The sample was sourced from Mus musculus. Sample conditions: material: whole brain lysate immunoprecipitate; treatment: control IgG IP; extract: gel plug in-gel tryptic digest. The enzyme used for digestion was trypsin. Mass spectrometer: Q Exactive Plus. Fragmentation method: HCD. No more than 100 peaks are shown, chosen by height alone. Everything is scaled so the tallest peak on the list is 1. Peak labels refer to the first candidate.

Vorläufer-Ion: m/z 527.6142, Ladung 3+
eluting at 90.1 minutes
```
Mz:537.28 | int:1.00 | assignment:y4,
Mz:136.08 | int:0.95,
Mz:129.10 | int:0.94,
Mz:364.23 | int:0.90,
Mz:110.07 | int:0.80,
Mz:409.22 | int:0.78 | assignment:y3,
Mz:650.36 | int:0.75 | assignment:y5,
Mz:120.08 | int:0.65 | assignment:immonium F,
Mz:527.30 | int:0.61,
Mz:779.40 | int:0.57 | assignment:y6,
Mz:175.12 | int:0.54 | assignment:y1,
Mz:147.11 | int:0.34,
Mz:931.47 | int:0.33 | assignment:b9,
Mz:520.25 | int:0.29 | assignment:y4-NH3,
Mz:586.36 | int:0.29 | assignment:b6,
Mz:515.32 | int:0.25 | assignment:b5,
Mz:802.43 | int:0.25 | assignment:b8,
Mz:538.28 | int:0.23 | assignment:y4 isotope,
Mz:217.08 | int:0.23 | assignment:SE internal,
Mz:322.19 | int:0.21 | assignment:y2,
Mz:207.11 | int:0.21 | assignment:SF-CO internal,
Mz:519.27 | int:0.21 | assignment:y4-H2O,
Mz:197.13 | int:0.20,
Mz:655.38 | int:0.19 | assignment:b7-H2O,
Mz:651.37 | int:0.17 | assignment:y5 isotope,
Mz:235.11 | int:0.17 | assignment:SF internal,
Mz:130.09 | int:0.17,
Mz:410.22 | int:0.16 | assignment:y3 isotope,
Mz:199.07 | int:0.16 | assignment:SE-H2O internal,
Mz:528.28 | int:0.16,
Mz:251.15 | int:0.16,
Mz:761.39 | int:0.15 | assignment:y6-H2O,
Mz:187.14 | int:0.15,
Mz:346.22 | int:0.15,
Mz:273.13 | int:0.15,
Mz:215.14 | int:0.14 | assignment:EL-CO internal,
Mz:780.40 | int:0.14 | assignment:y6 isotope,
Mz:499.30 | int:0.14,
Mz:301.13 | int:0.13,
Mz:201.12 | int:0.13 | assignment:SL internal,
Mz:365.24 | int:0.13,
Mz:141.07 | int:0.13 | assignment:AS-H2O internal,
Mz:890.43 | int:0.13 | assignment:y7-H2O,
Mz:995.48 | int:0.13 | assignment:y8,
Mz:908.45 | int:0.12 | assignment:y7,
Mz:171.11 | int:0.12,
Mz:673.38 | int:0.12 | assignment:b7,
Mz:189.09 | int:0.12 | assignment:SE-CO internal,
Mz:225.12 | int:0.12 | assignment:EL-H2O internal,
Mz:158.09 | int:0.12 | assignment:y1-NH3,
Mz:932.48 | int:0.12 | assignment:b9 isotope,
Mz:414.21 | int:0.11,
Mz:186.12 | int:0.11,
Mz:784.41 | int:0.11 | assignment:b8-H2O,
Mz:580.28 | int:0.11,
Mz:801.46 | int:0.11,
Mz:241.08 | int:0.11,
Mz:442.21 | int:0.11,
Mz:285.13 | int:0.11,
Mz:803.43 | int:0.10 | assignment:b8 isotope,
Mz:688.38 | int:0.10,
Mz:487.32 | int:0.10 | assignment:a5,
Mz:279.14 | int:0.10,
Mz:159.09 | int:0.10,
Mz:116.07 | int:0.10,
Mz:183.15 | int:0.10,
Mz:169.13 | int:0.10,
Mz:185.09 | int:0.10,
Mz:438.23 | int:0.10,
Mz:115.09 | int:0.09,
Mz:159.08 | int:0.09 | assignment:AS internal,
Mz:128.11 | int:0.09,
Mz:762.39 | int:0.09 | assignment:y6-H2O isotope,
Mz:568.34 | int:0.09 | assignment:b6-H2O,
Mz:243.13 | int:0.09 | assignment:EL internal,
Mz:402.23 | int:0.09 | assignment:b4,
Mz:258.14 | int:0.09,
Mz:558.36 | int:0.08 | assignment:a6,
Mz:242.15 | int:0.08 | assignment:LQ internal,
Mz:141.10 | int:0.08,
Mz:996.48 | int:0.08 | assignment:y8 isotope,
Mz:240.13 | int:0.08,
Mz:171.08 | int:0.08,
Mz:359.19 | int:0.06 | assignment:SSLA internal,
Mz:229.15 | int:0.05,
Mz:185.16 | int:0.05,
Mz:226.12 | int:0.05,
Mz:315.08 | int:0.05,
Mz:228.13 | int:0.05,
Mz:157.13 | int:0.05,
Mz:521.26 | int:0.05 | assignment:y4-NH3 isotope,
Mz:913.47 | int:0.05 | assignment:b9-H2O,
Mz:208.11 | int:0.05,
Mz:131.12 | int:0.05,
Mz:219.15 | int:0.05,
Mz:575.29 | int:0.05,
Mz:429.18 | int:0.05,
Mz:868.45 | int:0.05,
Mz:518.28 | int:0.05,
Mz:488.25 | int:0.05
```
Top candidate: KVSSLASEELQSFR
Match probability: 0.99
Could also be: n/a
Molecular formula: C68H113N19O24
Intensity explained: 54%
Bonds covered: 10 of 13
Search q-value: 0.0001
Organism: Mus musculus